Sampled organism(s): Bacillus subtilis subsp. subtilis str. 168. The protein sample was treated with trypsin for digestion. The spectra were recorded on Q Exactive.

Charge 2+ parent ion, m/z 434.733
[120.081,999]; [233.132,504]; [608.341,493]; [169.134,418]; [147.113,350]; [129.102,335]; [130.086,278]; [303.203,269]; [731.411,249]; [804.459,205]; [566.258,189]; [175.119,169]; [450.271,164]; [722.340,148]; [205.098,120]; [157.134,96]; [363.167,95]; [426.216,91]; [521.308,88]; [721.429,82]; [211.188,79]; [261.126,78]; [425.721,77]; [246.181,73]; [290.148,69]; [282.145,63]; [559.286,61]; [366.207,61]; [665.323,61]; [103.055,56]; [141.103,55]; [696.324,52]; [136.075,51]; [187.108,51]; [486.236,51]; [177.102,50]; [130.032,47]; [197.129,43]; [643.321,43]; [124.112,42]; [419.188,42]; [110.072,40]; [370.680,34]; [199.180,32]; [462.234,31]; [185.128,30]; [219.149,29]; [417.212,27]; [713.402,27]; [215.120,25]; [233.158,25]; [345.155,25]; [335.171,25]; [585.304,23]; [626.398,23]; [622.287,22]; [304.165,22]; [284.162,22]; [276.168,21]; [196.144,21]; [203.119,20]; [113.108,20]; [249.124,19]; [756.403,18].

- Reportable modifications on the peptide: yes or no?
  Yes, it is modified: oxidation on M1.

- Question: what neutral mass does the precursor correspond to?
  867.451 Da, the result of (m/z minus 1.00728) times 2.

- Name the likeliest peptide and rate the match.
  M[Oxidation]LSAFGVK (prob. 99%)

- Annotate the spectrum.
  147.113,y1
246.181,y2
303.203,y3
450.271,y4
521.308,y5
608.341,y6
721.429,y7
261.126,b2
129.102,y1-H2O
130.086,y1-NH3
197.129,b2-CH4SO
284.162,b3-CH4SO
559.286,b6-CH4SO
233.132,a2
426.216,precursor-NH3^2
177.102,int. FG-CO
205.098,int. FG
304.165,int. FGV
363.167,int. SAFG
120.081,imm. F

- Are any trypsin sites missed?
  No site was missed.

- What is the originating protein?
  3-phosphoshikimate 1-carboxyvinyltransferase (aroA, P20691), residues 197 to 204.

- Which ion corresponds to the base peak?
  Peak at m/z 120.081, assigned imm. F: the immonium ion of phenylalanine.